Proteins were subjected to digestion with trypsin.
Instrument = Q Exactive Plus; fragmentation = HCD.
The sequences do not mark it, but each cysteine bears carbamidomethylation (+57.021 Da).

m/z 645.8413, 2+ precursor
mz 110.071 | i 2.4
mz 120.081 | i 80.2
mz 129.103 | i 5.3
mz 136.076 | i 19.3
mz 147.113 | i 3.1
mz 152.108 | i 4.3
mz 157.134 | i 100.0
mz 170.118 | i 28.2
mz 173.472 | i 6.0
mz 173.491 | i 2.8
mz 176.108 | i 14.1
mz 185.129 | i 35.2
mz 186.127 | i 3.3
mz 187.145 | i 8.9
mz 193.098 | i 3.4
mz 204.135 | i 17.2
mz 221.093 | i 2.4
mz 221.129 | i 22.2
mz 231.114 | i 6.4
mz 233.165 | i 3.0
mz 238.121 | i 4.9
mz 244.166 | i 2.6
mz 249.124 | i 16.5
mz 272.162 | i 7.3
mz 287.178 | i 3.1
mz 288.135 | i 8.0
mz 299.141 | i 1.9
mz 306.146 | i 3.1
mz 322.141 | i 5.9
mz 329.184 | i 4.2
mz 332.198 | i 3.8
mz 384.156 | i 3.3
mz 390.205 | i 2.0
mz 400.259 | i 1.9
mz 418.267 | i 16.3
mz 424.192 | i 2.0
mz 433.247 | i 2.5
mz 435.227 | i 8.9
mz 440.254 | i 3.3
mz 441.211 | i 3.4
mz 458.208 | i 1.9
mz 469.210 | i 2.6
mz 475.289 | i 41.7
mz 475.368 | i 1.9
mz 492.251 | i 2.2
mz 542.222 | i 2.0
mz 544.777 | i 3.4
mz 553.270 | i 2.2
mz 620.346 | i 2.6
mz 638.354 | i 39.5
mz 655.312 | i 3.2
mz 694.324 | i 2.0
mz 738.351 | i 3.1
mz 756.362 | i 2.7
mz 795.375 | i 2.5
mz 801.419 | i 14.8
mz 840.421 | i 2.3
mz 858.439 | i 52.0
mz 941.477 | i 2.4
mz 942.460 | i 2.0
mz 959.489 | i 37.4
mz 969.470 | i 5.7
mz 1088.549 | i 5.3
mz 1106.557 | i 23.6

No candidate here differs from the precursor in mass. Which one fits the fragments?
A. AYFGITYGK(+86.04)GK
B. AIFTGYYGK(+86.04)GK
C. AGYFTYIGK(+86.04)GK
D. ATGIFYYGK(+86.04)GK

B - AIFTGYYGK(+86.04)GK. The b and y ion matches total 5 for A, 12 for B, 4 for C and 6 for D.

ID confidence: highly likely
Fragment annotation: 147.113 [y1]; 204.135 [y2]; 418.267 [y3]; 475.289 [y4]; 638.354 [y5]; 801.419 [y6]; 858.439 [y7]; 959.489 [y8]; 1106.557 [y9]; 185.129 [b2]; 332.198 [b3]; 433.247 [b4]; 129.103 [y1-H2O]; 400.259 [y3-H2O]; 941.477 [y8-H2O]; 942.460 [y8-NH3]; 1088.549 [y9-H2O]; 544.777 [y9-H2O++]; 157.134 [a2]; 193.098 [internal-GY-CO]; 221.093 [internal-GY]; 221.129 [internal-FT-CO]; 231.114 [internal-FT-H2O]; 244.166 [internal-GK(+86.04)-CO]; 249.124 [internal-FT]; 272.162 [internal-GK(+86.04)]; 288.135 [internal-FTG-H2O]; 306.146 [internal-FTG]; 322.141 [internal-TGY]; 329.184 [internal-GK(+86.04)G]; 384.156 [internal-GYY]; 435.227 [internal-YGK(+86.04)]; 469.210 [internal-FTGY]; 120.081 [imm. F]; 136.076 [imm. Y]